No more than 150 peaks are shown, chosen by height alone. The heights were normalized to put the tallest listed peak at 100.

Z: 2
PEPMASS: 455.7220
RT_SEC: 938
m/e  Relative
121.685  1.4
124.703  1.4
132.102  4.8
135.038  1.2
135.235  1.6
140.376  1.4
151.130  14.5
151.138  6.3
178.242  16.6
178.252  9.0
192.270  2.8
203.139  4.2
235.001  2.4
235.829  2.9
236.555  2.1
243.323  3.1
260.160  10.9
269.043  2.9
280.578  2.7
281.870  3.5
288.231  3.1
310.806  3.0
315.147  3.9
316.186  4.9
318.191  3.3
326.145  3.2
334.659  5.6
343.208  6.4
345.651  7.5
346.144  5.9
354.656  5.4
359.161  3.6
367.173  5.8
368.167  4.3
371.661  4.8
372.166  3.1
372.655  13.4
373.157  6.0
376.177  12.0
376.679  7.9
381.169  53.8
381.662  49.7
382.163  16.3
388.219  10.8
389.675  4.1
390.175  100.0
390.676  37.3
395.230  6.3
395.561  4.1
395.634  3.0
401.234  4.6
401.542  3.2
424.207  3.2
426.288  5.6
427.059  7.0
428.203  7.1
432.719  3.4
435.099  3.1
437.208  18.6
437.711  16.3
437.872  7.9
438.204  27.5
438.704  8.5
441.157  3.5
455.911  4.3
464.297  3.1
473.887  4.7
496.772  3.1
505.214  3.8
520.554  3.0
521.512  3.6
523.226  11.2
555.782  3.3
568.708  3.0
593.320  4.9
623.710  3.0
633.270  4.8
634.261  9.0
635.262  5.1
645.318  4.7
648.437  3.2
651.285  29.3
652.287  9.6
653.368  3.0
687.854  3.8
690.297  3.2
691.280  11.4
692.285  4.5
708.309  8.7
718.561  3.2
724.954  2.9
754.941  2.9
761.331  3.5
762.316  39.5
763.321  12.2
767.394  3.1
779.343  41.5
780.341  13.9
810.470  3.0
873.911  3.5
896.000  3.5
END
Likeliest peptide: QHEGAQGAL
Chance of being right: 99%
Mods: none; Elemental formula: C37H59N13O14; Mass error: -1.1 ppm; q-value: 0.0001; From protein: Lymphocyte-specific protein 1 (LSP1, P33241); Position in protein: 93-101; Neutral mass: 909.429 Da; Order not shown by the fragments: Q1-H2, E3-A5
Explained peaks: 132.102 (y1), 203.139 (y2), 260.160 (y3), 326.145 (b6++), 345.651 (b7-H2O++), 346.144 (b7-NH3++), 354.656 (b7++), 367.173 (a3), 381.169 (b8-H2O++), 381.662 (b8-NH3++), 382.163 (b8-NH3++ isotope), 388.219 (y4), 390.175 (b8++), 390.676 (b8++ isotope), 505.214 (b5-H2O), 523.226 (b5), 633.270 (b6-H2O), 634.261 (b6-NH3), 635.262 (b6-NH3 isotope), 645.318 (y7), 651.285 (b6), 652.287 (b6 isotope), 690.297 (b7-H2O), 691.280 (b7-NH3), 692.285 (b7-NH3 isotope), 708.309 (b7), 761.331 (b8-H2O), 762.316 (b8-NH3), 763.321 (b8-NH3 isotope), 779.343 (b8), 780.341 (b8 isotope)

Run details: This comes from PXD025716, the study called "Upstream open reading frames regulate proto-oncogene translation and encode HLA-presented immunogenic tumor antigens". Organism(s): Homo sapiens. The sample: material: CD34-enriched hematopoietic progenitor cells from mobilized blood; clinical group: benign (no hematological malignancy); extract: HLA class I peptides (W6/32 immunoaffinity); method: nano-LC-MS/MS, Orbitrap Fusion Lumos, CID, positive. Prep note: protease digestion skipped. Fragmentation by CID.